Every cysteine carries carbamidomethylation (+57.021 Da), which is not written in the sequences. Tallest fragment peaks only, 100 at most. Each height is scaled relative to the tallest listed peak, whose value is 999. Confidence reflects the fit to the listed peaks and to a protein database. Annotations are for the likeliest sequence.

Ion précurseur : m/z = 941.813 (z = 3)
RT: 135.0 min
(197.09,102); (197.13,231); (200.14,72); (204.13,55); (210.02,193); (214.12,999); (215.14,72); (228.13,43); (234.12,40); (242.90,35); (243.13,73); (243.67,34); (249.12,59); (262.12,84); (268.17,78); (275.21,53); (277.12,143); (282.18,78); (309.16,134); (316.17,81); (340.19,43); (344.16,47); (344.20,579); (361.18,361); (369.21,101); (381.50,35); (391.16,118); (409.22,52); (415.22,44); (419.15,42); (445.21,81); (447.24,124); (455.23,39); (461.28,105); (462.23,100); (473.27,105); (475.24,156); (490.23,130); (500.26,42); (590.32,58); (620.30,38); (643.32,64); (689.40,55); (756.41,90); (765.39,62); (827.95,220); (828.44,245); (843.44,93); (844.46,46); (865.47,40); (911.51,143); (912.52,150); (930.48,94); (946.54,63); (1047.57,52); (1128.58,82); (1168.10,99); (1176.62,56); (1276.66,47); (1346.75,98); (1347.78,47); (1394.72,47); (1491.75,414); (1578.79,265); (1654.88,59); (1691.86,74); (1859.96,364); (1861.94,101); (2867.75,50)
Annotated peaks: {"y(2)": 275.21, "y(3)": 461.28, "y(4)": 590.32, "y(5)": 689.40, "y(8)": 946.54, "y(9)": 1047.57, "y(10)": 1176.62, "y(12)": 1394.72, "y(13)": 1491.75, "y(14)": 1578.79, "y(15)": 1691.86, "y(17)": 1859.96, "y(17)^2": 930.48, "b(2)": 214.12, "b(3)": 361.18, "b(4)": 490.23, "b(2)-NH3": 197.09, "b(3)-NH3": 344.16, "a(4)": 462.23, "internal PV": 197.13, "internal NF-CO": 234.12, "internal FE-CO": 249.12, "internal NF": 262.12, "internal FE": 277.12, "internal PAL": 282.18, "internal PVF": 344.20, "internal PALS": 369.21, "internal NFE": 391.16, "internal PVFM": 475.24}
Peptide matches:
1) VNFEPVFMPALSPSMETGTVVEWKK: 99%
Modifications: none | Monoisotopic mass: 2822.4023 Da | Matched intensity: 61% | Bonds covered: 15 of 24 | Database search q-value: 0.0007 | Protein match: Dihydrolipoamide acetyltransferaselike protein (LtaPh_2105601, A0A640KEZ3) | Residues: 10-34 | Precursor neutral mass: 2822.417 Da | Order not shown by the fragments: V1-N2, P5-M8, P9-A10, S14-M15, G18-V20

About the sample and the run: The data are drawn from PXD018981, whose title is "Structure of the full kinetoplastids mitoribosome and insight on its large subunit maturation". Species listed for the study: Leishmania tarentolae and Trypanosoma cruzi cruzi. Digest: trypsin. Which instrument? Q Exactive.